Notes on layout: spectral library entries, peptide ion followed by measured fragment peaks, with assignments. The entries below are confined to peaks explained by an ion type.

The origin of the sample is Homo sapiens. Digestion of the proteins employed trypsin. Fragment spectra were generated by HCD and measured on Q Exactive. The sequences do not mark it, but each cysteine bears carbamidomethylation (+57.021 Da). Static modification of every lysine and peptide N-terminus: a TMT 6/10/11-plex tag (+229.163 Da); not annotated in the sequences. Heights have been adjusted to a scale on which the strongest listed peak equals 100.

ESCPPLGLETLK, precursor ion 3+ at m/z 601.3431
102.055 12 imm(E)
133.043 4 imm(C(cam))
230.170 82 tag ion
268.165 3 int. PLG
308.197 7 int. PPL
359.213 8 b(1)
359.248 2 y(1)-NH3
365.218 6 int. PPLG
376.275 81 y(1)
428.234 2 b(2)-H2O
446.243 8 b(2)
489.359 29 y(2)
578.280 16 a(3)
588.264 4 b(3)-H2O
590.407 30 y(3)
606.275 100 b(3)
701.440 6 y(4)-H2O
703.328 7 b(4)
719.450 16 y(4)
871.551 3 y(6)-H2O
885.469 5 a(6)
889.560 9 y(6)
913.463 7 b(6)
970.486 14 b(7)
Confidence: secure

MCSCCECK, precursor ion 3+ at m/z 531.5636
102.055 18 imm(E)
133.043 100 imm(C(cam))
230.170 76 tag ion
260.143 2 y(2)-NH3++
268.656 4 y(2)++
333.215 10 a(1)
359.248 2 y(1)-NH3
361.210 45 b(1)
376.275 69 y(1)
404.187 2 y(4)-H2O++
493.246 12 a(2)
519.279 3 y(2)-NH3
521.241 47 b(2)
536.306 67 y(2)
580.278 16 a(3)
590.262 14 b(3)-H2O
608.273 30 b(3)
647.338 14 y(3)-H2O
665.348 21 y(3)
740.308 23 a(4)
750.294 2 b(4)-H2O
768.302 12 b(4)
825.379 9 y(4)
900.338 5 a(5)
928.332 2 b(5)
Confidence: secure

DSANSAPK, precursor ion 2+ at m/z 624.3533
230.170 100 tag ion
316.201 4 y(4)++
345.197 18 b(1)
359.249 2 y(1)-NH3
376.275 40 y(1)
404.233 5 a(2)
432.229 9 b(2)
473.328 58 y(2)
475.272 5 a(3)
503.266 7 b(3)
544.365 5 y(3)
589.315 3 a(4)
615.347 6 parent-H2O++
615.841 8 parent-NH3++
617.308 14 b(4)
631.395 6 y(4)
676.345 6 a(5)
686.331 4 b(5)-H2O
704.341 16 b(5)
745.437 5 y(5)
747.382 9 a(6)
757.368 7 b(6)-H2O
775.379 16 b(6)
816.478 2 y(6)
903.511 3 y(7)
Confidence: secure

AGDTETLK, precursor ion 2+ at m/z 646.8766
102.055 1 imm(E)
230.170 100 tag ion
273.212 13 a(1)
301.207 13 b(1)
314.134 1 int. TET-H2O
330.233 2 a(2)
332.145 1 int. TET
358.228 6 b(2)
376.275 30 y(1)
473.255 40 b(3)
489.359 10 y(2)
546.308 1 a(4)
574.302 5 b(4)
590.407 12 y(3)
637.872 3 parent-H2O++
675.350 5 a(5)
685.335 1 b(5)-H2O
703.344 13 b(5)
719.449 3 y(4)
776.397 4 a(6)
786.383 4 b(6)-H2O
804.393 10 b(6)
820.496 12 y(5)
889.485 2 a(7)
899.464 2 b(7)-H2O
917.476 5 b(7)
992.544 5 y(7)
Confidence: secure

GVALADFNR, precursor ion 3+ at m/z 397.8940
112.087 5 imm(R-NH3)
120.081 36 imm(F)
157.108 1 y(1)-H2O
157.133 4 int. AL-CO
158.092 8 y(1)-NH3
159.076 4 int. AD-CO
175.119 28 y(1)
185.128 2 int. AL
187.071 4 int. AD
230.170 9 tag ion
235.108 16 int. DF-CO
259.196 4 a(1)
262.118 4 int. FN
263.102 4 int. DF
272.135 15 y(2)-NH3
287.191 25 b(1)
289.162 11 y(2)
358.265 34 a(2)
386.259 73 b(2)
419.203 6 y(3)-NH3
429.302 21 a(3)
436.230 41 y(3)
457.297 100 b(3)
533.247 1 y(4)-H2O
534.229 3 y(4)-NH3
542.386 7 a(4)
551.257 22 y(4)
570.381 19 b(4)
604.283 1 y(5)-H2O
605.265 1 y(5)-NH3
622.294 18 y(5)
641.418 1 b(5)
735.379 1 y(6)
Confidence: secure